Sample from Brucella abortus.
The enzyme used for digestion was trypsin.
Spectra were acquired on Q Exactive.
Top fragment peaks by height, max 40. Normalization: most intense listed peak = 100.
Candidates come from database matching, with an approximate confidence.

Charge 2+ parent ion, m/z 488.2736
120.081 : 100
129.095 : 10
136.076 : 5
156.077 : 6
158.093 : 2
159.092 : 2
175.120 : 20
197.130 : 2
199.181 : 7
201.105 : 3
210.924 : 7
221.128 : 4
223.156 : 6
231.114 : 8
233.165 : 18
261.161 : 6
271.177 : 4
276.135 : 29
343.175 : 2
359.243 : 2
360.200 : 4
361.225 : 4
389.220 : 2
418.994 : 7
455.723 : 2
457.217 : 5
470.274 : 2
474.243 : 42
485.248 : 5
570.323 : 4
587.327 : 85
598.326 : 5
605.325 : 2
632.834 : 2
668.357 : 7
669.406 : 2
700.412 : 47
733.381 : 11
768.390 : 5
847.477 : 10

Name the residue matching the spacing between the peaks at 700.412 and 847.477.
Taking the difference yields 147.065, in agreement with phenylalanine (F), residue mass 147.068.

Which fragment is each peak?
- imm(F), 120.081
- y5, 587.327
- y6, 700.412
- y4, 474.243
- b3, 276.135
- y1, 175.120
- int(FL-28), 233.165
- y7, 847.477
- int(FL), 261.161
- y4-17, 457.217
- a4, 361.225
- y3, 360.200
- y3-17, 343.175
- b4, 389.220
- y1-17, 158.093

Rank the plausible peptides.
1. GAFLINNAR (firm)

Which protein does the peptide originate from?
D-3-phosphoglycerate dehydrogenase (serA-2, Q577L4), residues 233 to 241.

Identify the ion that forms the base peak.
The annotation at m/z 120.081 is imm(F), which stands for the immonium ion of phenylalanine.